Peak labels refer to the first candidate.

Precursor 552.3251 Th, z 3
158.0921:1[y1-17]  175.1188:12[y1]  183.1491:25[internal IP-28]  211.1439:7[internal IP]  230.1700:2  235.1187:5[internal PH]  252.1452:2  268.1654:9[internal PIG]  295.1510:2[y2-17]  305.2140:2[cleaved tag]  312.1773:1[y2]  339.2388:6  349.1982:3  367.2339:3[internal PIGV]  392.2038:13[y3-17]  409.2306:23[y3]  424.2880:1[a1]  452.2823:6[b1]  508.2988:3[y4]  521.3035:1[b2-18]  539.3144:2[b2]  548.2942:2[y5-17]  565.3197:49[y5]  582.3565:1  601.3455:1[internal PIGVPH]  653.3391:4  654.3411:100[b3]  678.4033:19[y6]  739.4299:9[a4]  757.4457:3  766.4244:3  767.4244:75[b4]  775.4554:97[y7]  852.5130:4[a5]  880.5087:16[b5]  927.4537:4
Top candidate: (tmtpro)-FSDLIPIGVPHR (firm, 99%)
Formula: C71[13C]7H124N18[15N]2O19 | Precursor mass error: +0.5 ppm | Bonds covered: 11 of 11 | Protein match: Cytochrome P450 2B10 (Cyp2b10, P12791) | Location: 359-370 | Order taken from the database: none

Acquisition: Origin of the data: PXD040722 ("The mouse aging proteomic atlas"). The material is from Mus musculus. Experimental condition: strain: C57BL/6J; genotype: wild type; mixed in run: ages 6, 15, 24 and 30 months. Protease used: trypsin. Instrument | Orbitrap Fusion Lumos.